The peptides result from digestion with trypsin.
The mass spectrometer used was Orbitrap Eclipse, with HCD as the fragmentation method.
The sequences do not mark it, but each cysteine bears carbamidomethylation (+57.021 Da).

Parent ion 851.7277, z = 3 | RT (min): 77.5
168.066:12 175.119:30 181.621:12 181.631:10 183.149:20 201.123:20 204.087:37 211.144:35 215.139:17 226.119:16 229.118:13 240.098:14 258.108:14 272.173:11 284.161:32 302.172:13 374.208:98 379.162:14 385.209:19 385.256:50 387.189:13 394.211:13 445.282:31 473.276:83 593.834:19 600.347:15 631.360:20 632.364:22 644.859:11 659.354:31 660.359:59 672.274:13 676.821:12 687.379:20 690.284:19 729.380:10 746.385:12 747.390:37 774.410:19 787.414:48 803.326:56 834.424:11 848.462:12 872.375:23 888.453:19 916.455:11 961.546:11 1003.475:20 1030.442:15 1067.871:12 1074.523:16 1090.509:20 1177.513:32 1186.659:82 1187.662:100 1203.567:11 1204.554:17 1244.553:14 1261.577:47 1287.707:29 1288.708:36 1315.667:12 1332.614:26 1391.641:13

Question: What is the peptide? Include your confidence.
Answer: EQFGNNPFSSLAGNSDNSSSQPLR, probability 99%

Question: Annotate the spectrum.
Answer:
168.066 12 unknown
175.119 30 y1
181.621 12 unknown
181.631 10 unknown
183.149 20 unknown
201.123 20 unknown
204.087 37 unknown
211.144 35 unknown
215.139 17 unknown
226.119 16 unknown
229.118 13 unknown
240.098 14 b2-H2O
258.108 14 b2
272.173 11 unknown
284.161 32 unknown
302.172 13 unknown
374.208 98 unknown
379.162 14 unknown
385.209 19 unknown
385.256 50 y3
387.189 13 unknown
394.211 13 unknown
445.282 31 unknown
473.276 83 unknown
593.834 19 unknown
600.347 15 y5
631.360 20 unknown
632.364 22 unknown
644.859 11 unknown
659.354 31 unknown
660.359 59 unknown
672.274 13 b6-H2O
676.821 12 unknown
687.379 20 y6
690.284 19 b6
729.380 10 unknown
746.385 12 unknown
747.390 37 unknown
774.410 19 y7
787.414 48 unknown
803.326 56 unknown
834.424 11 unknown
848.462 12 unknown
872.375 23 unknown
888.453 19 y8
916.455 11 unknown
961.546 11 unknown
1003.475 20 y9
1030.442 15 unknown
1067.871 12 unknown
1074.523 16 unknown
1090.509 20 y10
1177.513 32 unknown
1186.659 82 unknown
1187.662 100 unknown
1203.567 11 unknown
1204.554 17 y11
1244.553 14 y12-NH3
1261.577 47 y12
1287.707 29 unknown
1288.708 36 unknown
1315.667 12 unknown
1332.614 26 y13
1391.641 13 unknown
Probably co-isolated: LSTITPQIQAFNLQK (2+, m/z 851.48): b2 (201.123), b3 (302.172), y7 (848.462), y8 (961.546), y10 (1186.659), y11 (1287.707)